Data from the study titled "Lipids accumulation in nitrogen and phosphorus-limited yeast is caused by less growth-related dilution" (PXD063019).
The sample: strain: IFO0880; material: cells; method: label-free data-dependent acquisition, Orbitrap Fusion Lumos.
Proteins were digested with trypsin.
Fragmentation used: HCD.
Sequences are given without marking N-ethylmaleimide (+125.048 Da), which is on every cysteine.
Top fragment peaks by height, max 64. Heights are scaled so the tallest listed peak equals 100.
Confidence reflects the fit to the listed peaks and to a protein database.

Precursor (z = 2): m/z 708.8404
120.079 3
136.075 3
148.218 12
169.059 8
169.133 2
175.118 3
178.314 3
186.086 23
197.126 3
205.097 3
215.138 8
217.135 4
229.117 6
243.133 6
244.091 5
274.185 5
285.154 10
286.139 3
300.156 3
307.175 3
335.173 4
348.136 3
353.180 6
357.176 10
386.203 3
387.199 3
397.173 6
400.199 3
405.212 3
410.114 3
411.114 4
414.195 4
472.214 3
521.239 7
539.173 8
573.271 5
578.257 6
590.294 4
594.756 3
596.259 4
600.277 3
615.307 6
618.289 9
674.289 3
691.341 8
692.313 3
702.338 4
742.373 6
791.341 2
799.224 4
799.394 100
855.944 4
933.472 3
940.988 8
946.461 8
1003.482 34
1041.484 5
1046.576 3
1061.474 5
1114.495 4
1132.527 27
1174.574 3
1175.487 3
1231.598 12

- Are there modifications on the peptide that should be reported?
  None to report.

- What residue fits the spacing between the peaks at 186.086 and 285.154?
  Taking the difference yields 99.068, in agreement with valine (V), residue mass 99.068.

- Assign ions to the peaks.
  175.118 is y1 +R; 274.185 is y2 +V; 615.307 is y5 +PDE; 702.338 is y6 +S; 799.394 is y7 +P; 400.199 is y7++; 946.461 is y8 +F; 1003.482 is y9 +G; 1132.527 is y10 +E; 1231.598 is y11 +V; 186.086 is b2 +GQ; 285.154 is b3 +V; 414.195 is b4 +E; 618.289 is b6 +GF; 386.203 is y3-NH3; 1114.495 is y10-H2O; 169.059 is b2-NH3; 397.173 is b4-NH3; 600.277 is b6-H2O; 590.294 is a6; 205.097 is GF internal; 229.117 is VE internal; 286.139 is VEG internal; 357.176 is QVE internal; 120.079 is Imm-F

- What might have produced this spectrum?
  #1 GQVEGFPSPDEVR [0.99]

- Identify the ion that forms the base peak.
  m/z 799.394 corresponds to y7, i.e. the last 7 residues (PSPDEVR), charge 1+.

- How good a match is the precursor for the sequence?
  Against the calculated m/z of 708.8413, the error is -1.3 ppm.